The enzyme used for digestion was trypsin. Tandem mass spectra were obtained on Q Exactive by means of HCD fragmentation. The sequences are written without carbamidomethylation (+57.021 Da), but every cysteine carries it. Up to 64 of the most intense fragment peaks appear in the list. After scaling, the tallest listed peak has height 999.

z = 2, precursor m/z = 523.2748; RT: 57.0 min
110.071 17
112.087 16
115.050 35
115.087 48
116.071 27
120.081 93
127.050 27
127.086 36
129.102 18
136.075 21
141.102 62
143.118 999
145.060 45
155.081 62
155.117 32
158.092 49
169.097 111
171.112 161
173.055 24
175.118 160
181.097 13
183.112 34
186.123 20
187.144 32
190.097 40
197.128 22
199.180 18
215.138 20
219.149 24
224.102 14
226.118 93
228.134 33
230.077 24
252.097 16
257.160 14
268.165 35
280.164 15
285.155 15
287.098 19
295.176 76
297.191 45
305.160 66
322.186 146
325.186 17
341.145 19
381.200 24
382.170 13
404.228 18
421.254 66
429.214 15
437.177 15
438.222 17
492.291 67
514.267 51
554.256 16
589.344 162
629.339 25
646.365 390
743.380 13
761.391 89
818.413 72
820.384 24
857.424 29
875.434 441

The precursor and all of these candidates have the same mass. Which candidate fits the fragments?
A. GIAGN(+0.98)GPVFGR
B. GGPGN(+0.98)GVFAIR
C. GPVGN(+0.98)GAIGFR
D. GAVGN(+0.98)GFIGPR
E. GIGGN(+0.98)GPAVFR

E; GIGGN(+0.98)GPAVFR.

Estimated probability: 99%
Assignments: {"immonium R-NH3": 112.087, "internal GG": 115.050, "immonium F": 120.081, "internal GP-CO": 127.086, "internal PA-CO": 141.102, "a2": 143.118, "internal GN(+0.98)-CO": 145.060, "internal GP": 155.081, "y1-NH3": 158.092, "internal PA": 169.097, "b2": 171.112, "internal GN(+0.98)": 173.055, "y1": 175.118, "internal GPA": 226.118, "b3": 228.134, "internal GGN(+0.98)": 230.077, "a4": 257.160, "internal PAV": 268.165, "b4": 285.155, "internal GGN(+0.98)G": 287.098, "y5++": 295.176, "y2-NH3": 305.160, "y2": 322.186, "internal GPAV": 325.186, "internal N(+0.98)GPA": 341.145, "y7++": 381.200, "b5-H2O": 382.170, "y3-NH3": 404.228, "y3": 421.254, "y9++": 438.222, "y4": 492.291, "precursor-H2O++": 514.267, "b7": 554.256, "y5": 589.344, "y6-NH3": 629.339, "y6": 646.365, "y7": 761.391, "y8": 818.413, "y9": 875.434}